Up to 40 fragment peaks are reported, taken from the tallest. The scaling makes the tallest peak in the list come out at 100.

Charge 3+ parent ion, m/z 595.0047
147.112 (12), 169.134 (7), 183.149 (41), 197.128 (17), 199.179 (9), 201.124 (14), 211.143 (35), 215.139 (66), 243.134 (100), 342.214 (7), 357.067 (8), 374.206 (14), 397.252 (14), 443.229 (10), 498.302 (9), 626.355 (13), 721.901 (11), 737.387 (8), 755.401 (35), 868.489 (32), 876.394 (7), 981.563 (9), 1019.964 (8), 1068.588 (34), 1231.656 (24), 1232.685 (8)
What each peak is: 147.112 (y1) | 169.134 (VP-CO internal) | 183.149 (PL-CO internal) | 197.128 (VP internal) | 201.124 (SL internal) | 211.143 (PL internal) | 215.139 (a2) | 243.134 (b2) | 374.206 (PLY internal) | 397.252 (y3) | 498.302 (y4) | 626.355 (y5) | 737.387 (y6-H2O) | 755.401 (y6) | 868.489 (y7) | 981.563 (y8) | 1068.588 (y9) | 1231.656 (y10)
Interpretation: IEVPLYSLLEQTHLK
Match confidence: very strong
Elemental formula: C83H135N19O24
Theoretical neutral mass: 1781.9927 Da
Precursor mass error: -0.3 ppm
Share of listed intensity explained: 88%
Cleavages seen: 10 of 14
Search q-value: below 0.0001
Stretches of unproven order: I1-E2, V3-L5, H13-L14

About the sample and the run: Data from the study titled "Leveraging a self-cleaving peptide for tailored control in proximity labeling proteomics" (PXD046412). Species: Homo sapiens. Sample conditions: material: cells; extract: streptavidin pull-down of biotinylated proteins. Enzyme used for proteolysis: trypsin. The data come from Q Exactive HF. Fragment m/z values are singly charged equivalents where a charge could be assigned, and as recorded otherwise.